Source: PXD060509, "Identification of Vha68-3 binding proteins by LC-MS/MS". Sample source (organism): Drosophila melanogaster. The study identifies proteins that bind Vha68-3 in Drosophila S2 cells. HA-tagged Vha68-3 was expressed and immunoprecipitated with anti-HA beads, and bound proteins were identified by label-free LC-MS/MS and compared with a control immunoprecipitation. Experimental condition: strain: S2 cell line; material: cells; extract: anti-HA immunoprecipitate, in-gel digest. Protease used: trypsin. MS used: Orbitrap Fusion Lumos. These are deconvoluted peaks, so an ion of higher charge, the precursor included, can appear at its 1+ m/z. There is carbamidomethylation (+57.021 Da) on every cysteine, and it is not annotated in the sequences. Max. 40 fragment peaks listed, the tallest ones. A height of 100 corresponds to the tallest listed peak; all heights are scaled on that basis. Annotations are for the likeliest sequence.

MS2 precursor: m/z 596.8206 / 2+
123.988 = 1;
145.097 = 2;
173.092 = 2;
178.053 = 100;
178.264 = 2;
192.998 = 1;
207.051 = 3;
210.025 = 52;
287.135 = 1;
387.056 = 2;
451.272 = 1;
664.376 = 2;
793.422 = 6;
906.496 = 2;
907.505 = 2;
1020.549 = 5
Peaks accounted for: 451.27 y3 +YIR; 664.38 y5 +NV; 793.42 y6 +E; 906.50 y7 +L; 1020.55 y8 +N; 173.09 b2 +TA; 287.14 b3 +N; 145.10 a2; 907.51 y7 M+1
Candidate peptides:
- TANLENVYIR (90%)
Molecular formula: C52H85N15O17
Explained intensity: 12%
Protein match: Small nuclear ribonucleoprotein Sm D3 (SmD3, O44437)
Location: 55-64
Species: Drosophila melanogaster
Neutral mass: 1191.627 Da
Order not shown by the fragments: T1-A2, N6-V7, Y8-R10